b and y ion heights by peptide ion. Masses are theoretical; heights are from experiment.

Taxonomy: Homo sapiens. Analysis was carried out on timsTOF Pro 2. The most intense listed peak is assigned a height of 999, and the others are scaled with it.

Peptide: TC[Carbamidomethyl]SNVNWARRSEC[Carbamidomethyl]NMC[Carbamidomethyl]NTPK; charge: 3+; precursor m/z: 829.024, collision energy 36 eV
(459.256 m/z, 999) y4+
(244.166 m/z, 744) y2+
(731.336 m/z, 711) b12++
(1121.454 m/z, 684) b18++
(262.086 m/z, 677) b2+
(1112.494 m/z, 369) y18++
(1070.930 m/z, 309) b17++

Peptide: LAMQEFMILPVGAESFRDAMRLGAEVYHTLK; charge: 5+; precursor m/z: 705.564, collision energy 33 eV
(573.270 m/z, 999) b5+
(720.339 m/z, 463) b6+
(444.228 m/z, 457) b4+
(445.243 m/z, 349) y7++
(316.169 m/z, 340) b3+
(851.379 m/z, 293) b7+
(1224.129 m/z, 284) y22++
(880.467 m/z, 272) y15++
(498.303 m/z, 249) y4+
(1077.547 m/z, 249) b9+
(331.187 m/z, 223) y5++
(744.903 m/z, 214) y13++
(661.367 m/z, 176) y5+
(964.463 m/z, 167) b8+
(1126.068 m/z, 103) y20++
(960.515 m/z, 70) y8+
(1130.620 m/z, 67) y10+

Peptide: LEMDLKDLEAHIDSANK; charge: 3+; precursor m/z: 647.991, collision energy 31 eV
(648.319 m/z, 999) b11++
(914.941 m/z, 899) y16++
(784.899 m/z, 883) y14++
(850.420 m/z, 863) y15++
(762.374 m/z, 655) b13++
(727.386 m/z, 635) y13++
(534.252 m/z, 534) y5+
(730.380 m/z, 503) b6+
(1087.534 m/z, 492) b9+
(647.336 m/z, 472) y6+
(841.409 m/z, 465) b15++
(958.491 m/z, 465) b8+
(243.134 m/z, 453) b2+
(549.283 m/z, 449) y10++
(428.220 m/z, 426) y8++
(670.844 m/z, 407) y12++
(332.193 m/z, 380) y3+
(898.430 m/z, 360) b16++
(419.225 m/z, 341) y4+
(704.861 m/z, 321) b12++
(489.201 m/z, 290) b4+
(1212.585 m/z, 256) y11+
(845.407 m/z, 252) b7+
(855.432 m/z, 182) y8+
(784.395 m/z, 159) y7+
(1158.571 m/z, 151) b10+
(984.474 m/z, 85) y9+
(1568.792 m/z, 43) y14+

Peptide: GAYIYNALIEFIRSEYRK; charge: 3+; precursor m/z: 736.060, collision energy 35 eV
(819.952 m/z, 999) y13++
(901.483 m/z, 927) y14++
(292.129 m/z, 920) b3+
(958.025 m/z, 826) y15++
(670.870 m/z, 691) y10++
(762.930 m/z, 597) y12++
(1039.557 m/z, 355) y16++
(727.412 m/z, 330) y11++
(549.806 m/z, 323) y8++
(405.213 m/z, 321) b4+
(838.453 m/z, 294) y6+
(568.277 m/z, 264) b5+
(614.328 m/z, 257) y9++
(762.914 m/z, 254) b13++
(870.951 m/z, 210) b15++
(682.320 m/z, 180) b6+
(806.430 m/z, 178) b14++
(466.277 m/z, 150) y3+
(979.525 m/z, 131) b9+
(866.441 m/z, 118) b8+
(753.357 m/z, 74) b7+